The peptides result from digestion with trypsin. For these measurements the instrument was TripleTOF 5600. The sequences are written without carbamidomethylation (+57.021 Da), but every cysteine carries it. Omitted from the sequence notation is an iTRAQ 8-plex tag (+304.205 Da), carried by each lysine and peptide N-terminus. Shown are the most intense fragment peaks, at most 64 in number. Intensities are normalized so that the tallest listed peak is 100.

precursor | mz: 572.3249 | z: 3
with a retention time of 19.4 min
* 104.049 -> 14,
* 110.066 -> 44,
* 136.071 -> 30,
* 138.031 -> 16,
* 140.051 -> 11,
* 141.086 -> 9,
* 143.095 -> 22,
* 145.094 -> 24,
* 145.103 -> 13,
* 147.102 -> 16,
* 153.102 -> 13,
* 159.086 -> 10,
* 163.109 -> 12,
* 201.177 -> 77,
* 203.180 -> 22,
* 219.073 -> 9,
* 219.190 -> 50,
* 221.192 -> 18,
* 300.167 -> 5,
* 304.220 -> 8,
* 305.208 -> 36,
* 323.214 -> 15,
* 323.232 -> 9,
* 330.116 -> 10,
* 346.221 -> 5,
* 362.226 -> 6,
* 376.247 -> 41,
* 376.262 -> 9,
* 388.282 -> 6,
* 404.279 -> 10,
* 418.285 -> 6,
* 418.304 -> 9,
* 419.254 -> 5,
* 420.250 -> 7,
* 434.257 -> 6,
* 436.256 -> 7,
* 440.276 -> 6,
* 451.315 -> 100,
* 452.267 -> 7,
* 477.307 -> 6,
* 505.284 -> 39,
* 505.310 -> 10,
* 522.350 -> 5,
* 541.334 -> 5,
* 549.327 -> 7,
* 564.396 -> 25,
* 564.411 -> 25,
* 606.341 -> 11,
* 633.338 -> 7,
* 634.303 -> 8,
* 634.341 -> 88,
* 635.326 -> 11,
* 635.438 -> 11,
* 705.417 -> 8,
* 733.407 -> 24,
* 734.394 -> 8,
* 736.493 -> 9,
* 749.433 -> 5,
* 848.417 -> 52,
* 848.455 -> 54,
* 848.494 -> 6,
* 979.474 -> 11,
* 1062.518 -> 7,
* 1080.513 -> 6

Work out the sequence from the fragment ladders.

For precursor m/z 572.3249 and charge 3+: neutral mass 1713.953 Da.

y series, read from the C-terminus, starting from water plus a proton (19.018):
y1 451.315: +432.297 = K(+304.21)
y2 564.396: +113.081 = L/I
y3 635.438: +71.042 = A
y4 736.493: +101.055 = T
Gap from the last y ion to MH+: 978.47 = a stretch that the mass alone does not identify

b fragments, read from the N-terminus, starting with one proton (1.007):
b1 376.247: +375.240 = A with the terminal +304.21
b2 505.284: +129.037 = E
b3 634.341: +129.057 = E
b4 733.407: +99.066 = V
b5 848.417: +115.010 = D
b6 979.474: +131.057 = M
b7 1080.513: +101.039 = T
MH+ less water exceeds the last b ion by 616.44, corresponding to a stretch that the mass alone does not identify

AEEVDMTALK matches; calculated mass 1713.943 Da. Caveat: nothing in these steps tells L from I.

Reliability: 99%
Matched peaks: 451.315 (y1); 564.396 (y2); 635.438 (y3); 736.493 (y4); 434.257 (y5++); 376.247 (b1); 505.284 (b2); 634.341 (b3); 733.407 (b4); 848.417 (b5); 979.474 (b6); 1080.513 (b7); 1062.518 (b7-H2O); 477.307 (a2); 606.341 (a3)